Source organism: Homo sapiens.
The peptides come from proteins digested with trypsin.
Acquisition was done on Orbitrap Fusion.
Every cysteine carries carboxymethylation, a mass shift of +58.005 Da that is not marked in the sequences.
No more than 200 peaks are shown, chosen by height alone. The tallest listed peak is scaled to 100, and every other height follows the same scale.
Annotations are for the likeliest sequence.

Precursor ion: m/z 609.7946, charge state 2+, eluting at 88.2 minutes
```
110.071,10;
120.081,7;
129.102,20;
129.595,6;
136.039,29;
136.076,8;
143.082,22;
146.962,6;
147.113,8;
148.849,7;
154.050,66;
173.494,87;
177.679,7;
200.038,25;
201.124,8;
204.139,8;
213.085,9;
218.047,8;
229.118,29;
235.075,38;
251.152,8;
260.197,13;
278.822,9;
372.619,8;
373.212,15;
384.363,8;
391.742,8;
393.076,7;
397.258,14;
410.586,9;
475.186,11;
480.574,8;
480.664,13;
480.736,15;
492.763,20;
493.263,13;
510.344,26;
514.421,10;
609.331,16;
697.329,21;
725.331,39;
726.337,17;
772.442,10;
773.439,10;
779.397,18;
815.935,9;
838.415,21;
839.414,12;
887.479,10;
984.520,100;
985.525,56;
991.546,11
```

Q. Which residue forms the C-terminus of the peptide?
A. Lysine, K.

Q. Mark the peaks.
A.
| m/z | ion |
|---|---|
| 984.520 | y8 |
| 985.525 | y8 isotope |
| 725.331 | int. PDFDLH |
| 235.075 | b2 |
| 510.344 | y4 |
| 492.763 | y8++ |
| 129.102 | y1-H2O |
| 726.337 | int. PDFDLH isotope |
| 397.258 | y3 |
| 260.197 | y2 |
| 493.263 | y8++ isotope |
| 475.186 | int. PDFD |
| 110.071 | immonium H |
| 887.479 | y7 |
| 772.442 | y6 |
| 147.113 | y1 |
| 120.081 | immonium F |

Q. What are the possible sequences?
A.
1. SM(ox)PDFDLHLK [99%]

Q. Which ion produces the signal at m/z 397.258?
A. The signal at m/z 397.258 is annotated y3: the last 3 residues (HLK), charge 1+.

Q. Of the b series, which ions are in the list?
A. b2.

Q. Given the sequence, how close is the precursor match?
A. Using the theoretical m/z of 609.7948, one obtains an error of -0.3 ppm.

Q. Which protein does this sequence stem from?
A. Neuroblast differentiation-associated protein AHNAK (AHNAK, Q09666), residues 2580 to 2589.